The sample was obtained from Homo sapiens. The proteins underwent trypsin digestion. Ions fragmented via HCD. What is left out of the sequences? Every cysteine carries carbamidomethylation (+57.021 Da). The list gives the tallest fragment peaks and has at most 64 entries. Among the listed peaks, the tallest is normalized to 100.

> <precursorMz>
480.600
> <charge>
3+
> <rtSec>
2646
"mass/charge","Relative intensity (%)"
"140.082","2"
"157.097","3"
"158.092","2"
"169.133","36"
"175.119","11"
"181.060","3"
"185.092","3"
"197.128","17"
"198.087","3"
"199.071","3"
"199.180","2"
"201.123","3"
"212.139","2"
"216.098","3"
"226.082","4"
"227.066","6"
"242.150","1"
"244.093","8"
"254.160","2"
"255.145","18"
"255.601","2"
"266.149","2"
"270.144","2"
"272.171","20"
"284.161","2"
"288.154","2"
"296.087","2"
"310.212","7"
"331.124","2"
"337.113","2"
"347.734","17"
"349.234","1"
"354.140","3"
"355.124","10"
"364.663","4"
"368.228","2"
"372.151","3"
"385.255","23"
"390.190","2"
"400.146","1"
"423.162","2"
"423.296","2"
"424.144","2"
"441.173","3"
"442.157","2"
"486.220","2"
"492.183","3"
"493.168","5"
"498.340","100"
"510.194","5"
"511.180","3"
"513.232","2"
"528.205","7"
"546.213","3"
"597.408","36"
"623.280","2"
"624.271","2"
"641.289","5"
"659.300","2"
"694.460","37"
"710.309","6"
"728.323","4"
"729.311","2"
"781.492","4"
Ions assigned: 175.119 y1, 272.171 y2, 385.255 y3, 498.340 y4, 597.408 y5, 694.460 y6, 347.734 y6++, 781.492 y7, 244.093 b2, 372.151 b3, 546.213 b5, 659.300 b6, 158.092 y1-NH3, 254.160 y2-H2O, 255.145 y2-NH3, 368.228 y3-NH3, 226.082 b2-H2O, 227.066 b2-NH3, 354.140 b3-H2O, 355.124 b3-NH3, 441.173 b4-H2O, 442.157 b4-NH3, 528.205 b5-H2O, 641.289 b6-H2O, 728.323 b7-H2O, 729.311 b7-NH3, 216.098 a2, 157.097 int. SP-CO, 169.133 int. PV-CO, 185.092 int. SP, 197.128 int. PV, 201.123 int. SL, 266.149 int. SPV-H2O, 270.144 int. SSL-H2O, 284.161 int. SPV, 288.154 int. SSL, 310.212 int. PVL, 331.124 int. N[Deamidated]QS, 423.296 int. PVLL
Peptide candidates:
1. QN[Deamidated]QSSLSPVLLPR [85%]
2. Q[Deamidated]NQSSLSPVLLPR [10%]
These differ only in where the modification sits.
PTMs: deamidation on N2 | Chemical formula: C62H106N18O21 | Calculated mass: 1438.7780 Da | Intensity explained: 86% | Organism: Homo sapiens | Neutral mass: 1438.778 Da | Residues whose order the peaks leave open: Q1-N2